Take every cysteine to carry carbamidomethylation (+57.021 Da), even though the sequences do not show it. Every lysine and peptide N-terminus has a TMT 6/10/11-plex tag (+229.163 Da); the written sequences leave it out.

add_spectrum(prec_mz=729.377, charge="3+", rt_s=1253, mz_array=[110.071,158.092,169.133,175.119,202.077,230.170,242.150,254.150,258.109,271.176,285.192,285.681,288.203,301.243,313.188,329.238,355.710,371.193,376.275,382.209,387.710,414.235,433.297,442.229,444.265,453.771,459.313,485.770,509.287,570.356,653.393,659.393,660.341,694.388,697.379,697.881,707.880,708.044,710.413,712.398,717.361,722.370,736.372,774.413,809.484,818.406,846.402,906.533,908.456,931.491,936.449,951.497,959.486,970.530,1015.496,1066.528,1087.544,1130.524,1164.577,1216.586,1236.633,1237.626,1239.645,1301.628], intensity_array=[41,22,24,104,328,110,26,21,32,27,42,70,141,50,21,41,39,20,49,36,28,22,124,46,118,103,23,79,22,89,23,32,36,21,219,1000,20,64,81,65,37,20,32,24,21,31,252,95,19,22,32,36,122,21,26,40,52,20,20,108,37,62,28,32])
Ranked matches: {"VDSEGEIQEPVGM[Oxidation]HGK": "99%"}
Mods: oxidation on M13 | Calculated monoisotopic mass: 2185.1091 Da | Matched intensity: 42% | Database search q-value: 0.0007 | Observed mass: 2185.109 Da
Fragment assignments:
846.402  b6
433.297  y2
959.486  b7
444.265  b2
230.170  tag ion
1216.586  b9
453.771  y7-CH4SO++
906.533  y7-CH4SO
570.356  y3
710.413  y5-CH4SO
485.770  y7++
285.681  y3++
708.044  precursor-CH4SO+++
1087.544  b8
301.243  a1
376.275  y1
329.238  b1
110.071  imm(H)
355.710  y5-CH4SO++
717.361  b5
660.341  b4
818.406  a6
387.710  y5++
774.413  y5
653.393  y4-CH4SO
931.491  a7
809.484  y6-CH4SO
254.150  int(PVG)
970.530  y7
371.193  int(EIQ)

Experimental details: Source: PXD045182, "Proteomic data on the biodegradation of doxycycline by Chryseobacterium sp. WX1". In terms of species, the sample is from Chryseobacterium sp. P567. The protein sample was treated with trypsin for digestion. The fragmentation method was HCD, and the measurements were made on Orbitrap Exploris 480.